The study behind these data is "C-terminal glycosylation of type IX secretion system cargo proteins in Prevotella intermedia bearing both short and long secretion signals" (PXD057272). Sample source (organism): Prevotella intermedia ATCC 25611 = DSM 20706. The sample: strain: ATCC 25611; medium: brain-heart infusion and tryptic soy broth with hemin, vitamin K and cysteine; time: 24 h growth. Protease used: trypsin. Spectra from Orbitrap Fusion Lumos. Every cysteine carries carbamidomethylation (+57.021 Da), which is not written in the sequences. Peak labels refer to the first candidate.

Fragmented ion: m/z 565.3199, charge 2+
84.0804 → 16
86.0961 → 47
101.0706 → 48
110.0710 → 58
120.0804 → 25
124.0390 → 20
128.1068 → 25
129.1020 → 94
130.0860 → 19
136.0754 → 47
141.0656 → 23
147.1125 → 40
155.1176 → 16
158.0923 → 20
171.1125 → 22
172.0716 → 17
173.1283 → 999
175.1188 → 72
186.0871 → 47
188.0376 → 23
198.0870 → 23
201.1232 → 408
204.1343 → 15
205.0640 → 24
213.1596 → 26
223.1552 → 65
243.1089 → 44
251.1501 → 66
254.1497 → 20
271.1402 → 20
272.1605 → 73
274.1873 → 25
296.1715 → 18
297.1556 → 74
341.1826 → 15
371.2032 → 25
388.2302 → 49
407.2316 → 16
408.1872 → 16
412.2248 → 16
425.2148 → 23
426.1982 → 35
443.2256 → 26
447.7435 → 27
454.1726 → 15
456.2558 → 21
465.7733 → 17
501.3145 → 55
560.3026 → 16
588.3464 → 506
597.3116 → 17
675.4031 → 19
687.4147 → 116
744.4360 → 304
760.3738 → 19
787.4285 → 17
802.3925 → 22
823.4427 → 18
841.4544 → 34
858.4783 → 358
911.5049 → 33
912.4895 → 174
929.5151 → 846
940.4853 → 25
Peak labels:
175.1188 → y_1
274.1873 → y_2
388.2302 → y_3
501.3145 → y_4
588.3464 → y_5
687.4147 → y_6
744.4360 → y_7
858.4783 → y_8
929.5151 → y_9
201.1232 → b_2
272.1605 → b_3
443.2256 → b_5
158.0923 → y_1-NH3
371.2032 → y_3-NH3
841.4544 → y_8-NH3
911.5049 → y_9-H2O
912.4895 → y_9-NH3
456.2558 → y_9-H2O++
254.1497 → b_3-H2O
425.2148 → b_5-H2O
426.1982 → b_5-NH3
173.1283 → a_2
171.1125 → internal-VA
172.0716 → internal-NG
186.0871 → internal-AN
243.1089 → internal-ANG
271.1402 → internal-NGV
86.0961 → imm L/I
Rank 1: TVANGVSINVR (0.99)
Mods: none
Molecular formula: C47H84N16O16
Calculated monoisotopic mass: 1128.6251 Da
Error: +0.1 ppm
Matched intensity: 81%
Backbone bonds with an ion: 9 of 10
Neutral mass: 1128.625 Da